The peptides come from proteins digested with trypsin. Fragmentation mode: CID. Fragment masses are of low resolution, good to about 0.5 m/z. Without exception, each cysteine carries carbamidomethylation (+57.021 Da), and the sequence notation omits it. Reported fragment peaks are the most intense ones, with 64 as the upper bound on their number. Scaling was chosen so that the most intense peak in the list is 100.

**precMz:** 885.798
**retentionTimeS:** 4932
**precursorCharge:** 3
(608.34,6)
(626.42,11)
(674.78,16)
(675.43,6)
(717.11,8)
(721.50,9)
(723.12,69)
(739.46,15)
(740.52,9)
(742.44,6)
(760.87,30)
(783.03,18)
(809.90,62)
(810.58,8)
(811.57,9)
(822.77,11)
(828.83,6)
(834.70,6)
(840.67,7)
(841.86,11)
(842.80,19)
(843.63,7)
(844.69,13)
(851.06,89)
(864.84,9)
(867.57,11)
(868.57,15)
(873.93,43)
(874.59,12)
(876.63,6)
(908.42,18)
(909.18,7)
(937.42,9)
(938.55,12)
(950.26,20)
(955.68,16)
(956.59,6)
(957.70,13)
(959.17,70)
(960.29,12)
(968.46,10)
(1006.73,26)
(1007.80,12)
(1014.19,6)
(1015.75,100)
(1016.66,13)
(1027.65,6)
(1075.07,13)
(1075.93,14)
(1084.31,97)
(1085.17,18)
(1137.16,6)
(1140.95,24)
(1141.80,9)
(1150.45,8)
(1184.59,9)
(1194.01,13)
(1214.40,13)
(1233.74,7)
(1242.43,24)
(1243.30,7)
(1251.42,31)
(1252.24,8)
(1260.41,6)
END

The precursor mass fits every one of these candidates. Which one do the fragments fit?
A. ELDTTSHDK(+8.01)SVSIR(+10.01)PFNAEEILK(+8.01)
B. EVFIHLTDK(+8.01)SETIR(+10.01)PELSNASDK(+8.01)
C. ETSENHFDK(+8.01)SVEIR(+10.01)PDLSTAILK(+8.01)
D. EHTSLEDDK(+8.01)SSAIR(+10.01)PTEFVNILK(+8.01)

B fits best. Tally of matched b and y ions: 4 for A, 21 for B, 3 for C and 6 for D.

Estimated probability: 0.99
Peak labels:
742.44  y7
968.46  y9
674.78  y12++
783.03  y14++
851.06  y15++
908.42  y16++
959.17  y17++
1015.75  y18++
1084.31  y19++
723.12  y19+++
1214.40  y21++
809.90  y21+++
626.42  b5
955.68  b8
844.69  b14++
957.70  b16++
1014.19  b17++
1150.45  b20++
1194.01  b21++
1251.42  b22++
608.34  b5-H2O
721.50  b6-H2O
937.42  b8-H2O
739.46  b6 or y13++
1140.95  y20++ or b20-H2O++
956.59  b8 isotope